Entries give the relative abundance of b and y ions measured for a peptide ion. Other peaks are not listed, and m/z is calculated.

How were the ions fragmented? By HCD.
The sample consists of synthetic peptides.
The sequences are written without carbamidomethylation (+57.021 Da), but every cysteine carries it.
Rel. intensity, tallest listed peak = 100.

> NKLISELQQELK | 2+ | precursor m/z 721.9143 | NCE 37
147.113 17 y1
243.145 81 b2
260.197 22 y2
356.229 100 b3
389.239 11 y3
469.313 19 b4
517.298 28 y4
556.345 5 b5
592.320 1 b10^2
645.357 19 y5
664.893 1 y11^2
685.388 6 b6
758.441 24 y6
798.472 3 b7
887.483 13 y7
926.531 2 b8
974.515 75 y8
1054.589 2 b9
1087.599 67 y9
1183.632 4 b10
1200.683 34 y10

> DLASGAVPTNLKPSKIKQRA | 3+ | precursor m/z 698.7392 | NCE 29
229.118 37 b2
246.156 1 y2
300.155 15 b3
374.215 1 y3
387.187 4 b4
444.209 2 b5
464.290 2 y8^2
502.310 2 y4
515.246 8 b6
528.338 1 y9^2
614.314 3 b7
615.394 1 y5
641.901 2 y11^2
692.425 2 y12^2
740.952 100 y13^2
790.486 21 y14^2
826.004 9 y15^2
854.515 32 y16^2
898.031 50 y17^2
925.031 3 b18^2
927.573 21 y8
933.550 30 y18^2
1055.668 3 y9
1168.752 1 y10
1480.896 2 y13

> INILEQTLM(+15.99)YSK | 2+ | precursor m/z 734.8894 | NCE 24
147.113 7 y1
228.134 100 b2
234.145 11 y2
341.218 78 b3
397.208 18 y3
454.302 18 b4
508.242 1 y8^2
544.244 18 y4
564.784 3 y9^2
583.345 11 b5
621.326 17 y10^2
657.328 14 y5
678.347 6 y11^2
711.404 5 b6
758.375 24 y6
812.451 5 b7
886.434 37 y7
925.535 3 b8
1015.477 75 y8
1072.571 4 b9
1128.561 67 y9
1235.634 2 b10
1241.645 26 y10
1322.666 2 b11
1355.688 4 y11

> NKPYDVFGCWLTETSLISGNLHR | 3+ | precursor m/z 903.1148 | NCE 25
175.119 35 y1
243.145 69 b2
312.178 17 y2
398.725 9 y7^2
425.262 5 y3
455.267 6 y8^2
498.783 5 y9^2
503.261 4 b4
539.305 7 y4
596.326 49 y5
613.828 5 y11^2
618.288 10 b5
634.282 6 b10^2
664.352 4 y12^2
683.358 100 y6
690.824 5 b11^2
717.357 15 b6
741.348 7 b12^2
796.442 84 y7
805.869 5 b13^2
856.393 11 b14^2
909.526 24 y8
922.460 8 y16^2
956.451 5 b16^2
995.994 6 y17^2
996.559 41 y9
1045.528 9 y18^2
1081.477 10 b9
1097.606 23 y10
1226.649 14 y11
1233.099 52 y21^2
1327.696 18 y12
1380.641 6 b11

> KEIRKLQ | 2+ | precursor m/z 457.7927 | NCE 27
147.076 100 y1
260.160 22 y2
655.425 14 b5
768.509 14 b6
786.483 16 y6

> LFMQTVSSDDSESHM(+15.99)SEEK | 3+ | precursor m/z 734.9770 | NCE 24
147.113 3 y1
261.160 46 b2
276.155 3 y2
392.200 5 b3
432.182 1 y7^2
492.230 2 y4
520.259 4 b4
540.219 3 y9^2
597.733 3 y10^2
621.307 2 b5
639.265 2 y5
655.246 4 y11^2
698.762 15 y12^2
720.375 2 b6
742.278 52 y13^2
791.812 40 y14^2
842.336 70 y15^2
863.356 4 y7
906.365 40 y16^2
971.886 100 y17^2
992.399 1 y8
1045.420 12 y18^2
1079.431 2 y9
1194.458 2 y10
1309.485 1 y11
1396.517 3 y12
1483.549 6 y13
1582.617 2 y14

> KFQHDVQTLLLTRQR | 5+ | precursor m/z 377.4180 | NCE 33
175.119 22 y1
230.143 1 y3^2
271.148 2 b4^2
276.171 1 b2
280.667 7 y4^2
295.152 1 b7^3
303.178 4 y2
328.661 16 b5^2
337.209 46 y5^2
378.195 13 b6^2
393.751 100 y6^2
404.224 3 b10^3
404.229 3 b3
442.225 9 b7^2
450.293 12 y7^2
492.749 3 b8^2
500.817 5 y8^2
541.288 2 b4
560.326 2 y4
614.380 1 y10^2
656.315 4 b5
673.410 1 y5
755.383 5 b6
883.442 1 b7

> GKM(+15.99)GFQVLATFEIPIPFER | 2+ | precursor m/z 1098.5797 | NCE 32
175.119 22 y1
186.124 19 b2
548.283 55 y4
758.420 100 y6
871.504 30 y7
1000.546 16 y8
1147.615 32 y9
1248.662 44 y10
1319.699 68 y11
1432.783 90 y12
1531.852 36 y13
1659.911 35 y14
1864.000 15 y16

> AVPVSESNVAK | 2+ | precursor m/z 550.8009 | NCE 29
147.113 2 y1
171.113 5 b2
218.150 2 y2
268.166 1 b3
317.218 1 y3
417.222 1 y8^2
431.261 1 y4
465.748 100 y9^2
515.282 1 y10^2
518.293 3 y5
647.336 3 y6
734.368 49 y7
784.384 1 b8
833.436 12 y8
930.489 22 y9

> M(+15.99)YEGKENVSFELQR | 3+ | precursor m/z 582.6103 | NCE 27
175.119 7 y1
208.634 1 y3^2
303.178 7 y2
311.106 14 b2
346.690 7 y5^2
390.206 5 y6^2
416.262 22 y3
434.679 11 b7^2
440.149 9 b3
484.213 7 b8^2
497.170 1 b4
527.729 8 b9^2
545.304 40 y4
561.283 100 y9^2
601.263 1 b10^2
625.330 2 y10^2
653.841 22 y11^2
665.785 2 b11^2
692.373 51 y5
718.362 32 y12^2
754.308 3 b6
779.405 80 y6
786.356 1 b13^2
799.894 15 y13^2
868.351 15 b7
878.473 6 y7
967.419 5 b8
992.516 4 y8
1054.451 3 b9
1121.559 3 y9

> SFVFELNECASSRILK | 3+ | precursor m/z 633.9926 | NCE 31
147.113 16 y1
187.144 5 y3^2
235.108 67 b2
260.197 4 y2
334.176 12 b3
373.281 2 y3
532.282 4 y9^2
589.303 15 y10^2
616.414 3 y5
645.845 37 y11^2
703.446 9 y6
710.367 34 y12^2
774.483 10 y7
783.901 100 y13^2
833.435 62 y14^2
934.514 21 y8
1063.556 13 y9
1177.599 16 y10
1290.683 4 y11

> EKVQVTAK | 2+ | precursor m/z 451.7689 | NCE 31
147.113 49 y1
218.150 13 y2
319.198 17 y3
387.248 17 y7^2
418.266 32 y4
546.325 35 y5
645.393 100 y6